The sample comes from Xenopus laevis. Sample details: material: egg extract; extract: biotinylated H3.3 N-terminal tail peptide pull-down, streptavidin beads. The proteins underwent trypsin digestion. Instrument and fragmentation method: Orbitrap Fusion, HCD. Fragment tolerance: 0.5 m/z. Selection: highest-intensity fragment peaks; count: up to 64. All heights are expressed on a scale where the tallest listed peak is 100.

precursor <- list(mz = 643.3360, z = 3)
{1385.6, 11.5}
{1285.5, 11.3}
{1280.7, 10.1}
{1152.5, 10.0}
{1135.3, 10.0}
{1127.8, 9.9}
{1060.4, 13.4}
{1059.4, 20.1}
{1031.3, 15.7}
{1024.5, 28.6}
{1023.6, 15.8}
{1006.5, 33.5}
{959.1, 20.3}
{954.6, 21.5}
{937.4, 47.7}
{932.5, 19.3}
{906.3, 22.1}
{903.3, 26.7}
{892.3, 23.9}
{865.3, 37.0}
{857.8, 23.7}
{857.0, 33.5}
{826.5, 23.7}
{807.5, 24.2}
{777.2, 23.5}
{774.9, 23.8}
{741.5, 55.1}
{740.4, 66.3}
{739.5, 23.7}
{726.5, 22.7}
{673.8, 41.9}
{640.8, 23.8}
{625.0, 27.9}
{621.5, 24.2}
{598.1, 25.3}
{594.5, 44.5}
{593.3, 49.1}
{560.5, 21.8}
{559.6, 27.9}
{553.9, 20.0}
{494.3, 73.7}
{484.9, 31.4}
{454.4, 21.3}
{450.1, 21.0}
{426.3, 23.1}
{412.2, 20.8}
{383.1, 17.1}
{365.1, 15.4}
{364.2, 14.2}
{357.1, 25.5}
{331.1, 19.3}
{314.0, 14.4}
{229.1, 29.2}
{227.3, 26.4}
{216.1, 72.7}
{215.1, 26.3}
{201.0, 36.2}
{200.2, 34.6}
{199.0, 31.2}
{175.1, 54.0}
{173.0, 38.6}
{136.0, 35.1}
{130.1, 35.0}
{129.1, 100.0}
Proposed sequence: TNFLGDKESPVFVATFR - 0.99
Calculated mass: 1926.9840 Da | Precursor mass error: +1.1 ppm | Bonds covered: 9 of 16 | Source protein: Vitellogenin-A1 (LOC108714181, A0A1L8GLM1) | Neutral mass: 1926.986 Da
What each peak is: 175.1 -> y1, 494.3 -> y4, 593.3 -> y5, 740.4 -> y6, 1023.6 -> y9, 1152.5 -> y10, 1280.7 -> y11, 640.8 -> y11++, 484.9 -> y13+++, 857.0 -> y15++, 216.1 -> b2, 199.0 -> b2-NH3